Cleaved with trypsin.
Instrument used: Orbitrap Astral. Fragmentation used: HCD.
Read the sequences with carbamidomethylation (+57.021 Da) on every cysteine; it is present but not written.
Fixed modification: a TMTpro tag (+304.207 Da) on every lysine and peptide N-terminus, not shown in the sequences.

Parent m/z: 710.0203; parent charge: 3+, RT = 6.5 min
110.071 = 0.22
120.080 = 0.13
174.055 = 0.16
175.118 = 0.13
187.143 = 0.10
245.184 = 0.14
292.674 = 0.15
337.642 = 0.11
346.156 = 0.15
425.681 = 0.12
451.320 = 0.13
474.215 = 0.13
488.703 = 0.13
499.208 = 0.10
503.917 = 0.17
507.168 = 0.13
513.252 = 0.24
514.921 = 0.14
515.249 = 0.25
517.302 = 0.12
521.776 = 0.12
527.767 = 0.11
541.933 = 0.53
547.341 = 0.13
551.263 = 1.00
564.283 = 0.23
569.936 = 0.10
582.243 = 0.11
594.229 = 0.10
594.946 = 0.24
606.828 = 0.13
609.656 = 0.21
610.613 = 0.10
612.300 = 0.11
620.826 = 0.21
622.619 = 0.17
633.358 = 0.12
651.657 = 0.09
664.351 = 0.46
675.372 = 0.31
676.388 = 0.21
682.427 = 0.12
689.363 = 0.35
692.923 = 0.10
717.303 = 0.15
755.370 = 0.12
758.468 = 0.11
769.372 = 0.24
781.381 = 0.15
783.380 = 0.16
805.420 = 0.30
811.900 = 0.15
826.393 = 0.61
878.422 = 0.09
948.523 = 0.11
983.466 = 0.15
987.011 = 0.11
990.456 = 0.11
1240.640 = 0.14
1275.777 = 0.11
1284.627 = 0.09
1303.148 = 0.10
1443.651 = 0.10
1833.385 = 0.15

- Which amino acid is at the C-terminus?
  Residue: leucine or isoleucine (L/I).

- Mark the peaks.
  m/z 245.184: y2
m/z 547.341: b2
m/z 676.388: b3
m/z 805.420: b4
m/z 564.283: b7^2
m/z 1240.640: b8
m/z 620.826: b8^2
m/z 689.363: b9^2
m/z 769.372: b10^2
m/z 826.393: b11^2
m/z 983.466: y8-H2O
m/z 990.456: b14-NH3^2
m/z 507.168: internal-CNMT
m/z 110.071: imm(H)

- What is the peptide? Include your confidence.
  * ELEEQHGIHCNMTLL (almost certain)

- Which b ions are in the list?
  b2, b3, b4, b7, b8, b9, b10 and b11.

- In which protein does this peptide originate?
  Transaldolase (TALDO1, P37837), residues 155 to 169.